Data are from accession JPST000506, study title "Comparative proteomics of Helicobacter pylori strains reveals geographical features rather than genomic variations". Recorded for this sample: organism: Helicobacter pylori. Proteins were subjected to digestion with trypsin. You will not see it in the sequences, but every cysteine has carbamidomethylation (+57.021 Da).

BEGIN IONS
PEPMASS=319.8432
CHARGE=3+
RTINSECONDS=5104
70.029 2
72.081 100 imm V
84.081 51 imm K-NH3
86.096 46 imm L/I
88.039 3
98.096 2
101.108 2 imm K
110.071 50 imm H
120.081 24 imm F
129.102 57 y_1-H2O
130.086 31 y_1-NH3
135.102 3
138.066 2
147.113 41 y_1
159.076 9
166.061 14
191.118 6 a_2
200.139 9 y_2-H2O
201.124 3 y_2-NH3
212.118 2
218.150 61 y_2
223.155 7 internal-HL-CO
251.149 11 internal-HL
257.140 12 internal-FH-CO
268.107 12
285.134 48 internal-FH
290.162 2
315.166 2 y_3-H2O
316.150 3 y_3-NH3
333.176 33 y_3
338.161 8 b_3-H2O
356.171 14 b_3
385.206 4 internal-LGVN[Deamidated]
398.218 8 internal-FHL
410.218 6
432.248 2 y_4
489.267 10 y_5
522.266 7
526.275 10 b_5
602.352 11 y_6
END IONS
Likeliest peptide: AFHLGVN[Deamidated]AK [99%]
Chemical formula: C44H68N12O12; Theoretical neutral mass: 956.5080 Da; Explained intensity: 91%; Bond coverage: 6 of 8; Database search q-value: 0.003; Measured neutral mass: 956.508 Da; Stretches of unproven order: A1-H3